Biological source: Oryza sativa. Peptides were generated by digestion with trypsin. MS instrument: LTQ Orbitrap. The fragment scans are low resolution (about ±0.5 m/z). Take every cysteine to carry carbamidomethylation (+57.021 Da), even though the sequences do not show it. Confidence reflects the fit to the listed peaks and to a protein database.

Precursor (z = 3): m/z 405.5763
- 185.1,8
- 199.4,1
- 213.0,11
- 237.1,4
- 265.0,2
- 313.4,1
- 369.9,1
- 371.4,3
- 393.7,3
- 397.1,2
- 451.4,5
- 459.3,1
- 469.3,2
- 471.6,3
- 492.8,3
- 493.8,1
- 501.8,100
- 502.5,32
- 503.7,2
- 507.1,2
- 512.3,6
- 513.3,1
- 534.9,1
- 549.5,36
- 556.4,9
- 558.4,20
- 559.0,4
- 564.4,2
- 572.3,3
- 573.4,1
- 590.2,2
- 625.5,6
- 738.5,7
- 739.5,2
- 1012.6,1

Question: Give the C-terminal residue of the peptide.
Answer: That is lysine (K).

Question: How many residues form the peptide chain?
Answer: Peptide length = 10 residues.

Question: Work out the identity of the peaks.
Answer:
512.3: y4
625.5: y5
738.5: y6
451.4: y7^2
501.8: y8^2
558.4: y9^2
213.0: b2
590.2: b5
492.8: y8-H2O^2
549.5: y9-H2O^2
572.3: b5-H2O
185.1: a2
513.3: y4 iso1
573.4: b5-H2O iso1
739.5: y6 iso1

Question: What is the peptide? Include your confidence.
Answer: VLTYLIDHLK (very strong, 99%)

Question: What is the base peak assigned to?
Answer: The peak at m/z 501.8 is assigned to y8^2, which represents the last 8 residues (TYLIDHLK), charge 2+.

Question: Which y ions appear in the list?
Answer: y4, y5, y6, y7, y8 and y9.